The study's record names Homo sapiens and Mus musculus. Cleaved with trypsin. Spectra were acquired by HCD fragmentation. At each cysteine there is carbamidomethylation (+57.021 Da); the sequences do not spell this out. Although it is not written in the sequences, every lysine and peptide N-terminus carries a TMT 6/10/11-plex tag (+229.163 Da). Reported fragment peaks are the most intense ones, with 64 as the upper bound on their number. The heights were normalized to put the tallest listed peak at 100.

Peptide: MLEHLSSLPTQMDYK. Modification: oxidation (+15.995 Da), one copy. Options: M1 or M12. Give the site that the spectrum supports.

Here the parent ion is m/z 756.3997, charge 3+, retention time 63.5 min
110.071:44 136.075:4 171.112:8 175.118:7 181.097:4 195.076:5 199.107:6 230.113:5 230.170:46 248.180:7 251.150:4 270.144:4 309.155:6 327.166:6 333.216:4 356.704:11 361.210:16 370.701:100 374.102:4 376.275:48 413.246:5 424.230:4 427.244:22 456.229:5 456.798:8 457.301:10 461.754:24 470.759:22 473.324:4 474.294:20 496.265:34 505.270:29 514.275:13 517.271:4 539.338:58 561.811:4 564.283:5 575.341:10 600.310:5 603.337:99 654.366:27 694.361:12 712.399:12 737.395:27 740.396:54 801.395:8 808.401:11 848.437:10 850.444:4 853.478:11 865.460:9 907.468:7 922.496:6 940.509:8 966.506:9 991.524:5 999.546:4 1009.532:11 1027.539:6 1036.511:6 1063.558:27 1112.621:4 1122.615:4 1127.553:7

The site turns out to be M12: MLEHLSSLPTQM[+15.9949]DYK. Evidence: b4 2+ at 370.701, b3 at 603.337 and b4 at 740.396. Fits M12. Does not fit M1.

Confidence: 99%
Fragment annotation: y1 = 376.28, y2 = 539.34, y3 = 654.37, y4 = 801.40, y7 = 1127.55, y7 2+ = 564.28, b1 = 361.21, b2 = 474.29, b3 = 603.34, b4 = 740.40, b4 2+ = 370.70, b5 = 853.48, b5 2+ = 427.24, b6 = 940.51, b6 2+ = 470.76, b7 = 1027.54, b7 2+ = 514.28, y5-CH4SO = 865.46, y5-H2O 2+ = 456.23, y6-CH4SO = 966.51, y7-CH4SO = 1063.56, b6-H2O = 922.50, b6-H2O 2+ = 461.75, b7-H2O = 1009.53, b7-H2O 2+ = 505.27, b8-H2O = 1122.62, b8-H2O 2+ = 561.81, a1 = 333.22, a3 = 575.34, a4 = 712.40, a7 = 999.55, int PT-CO = 171.11, int PT-H2O = 181.10, int PT = 199.11, int TQ = 230.11, int HL = 251.15, int PTQ-H2O = 309.16, int PTQ = 327.17, imm(H) = 110.07, imm(Y) = 136.08, whole tag = 230.17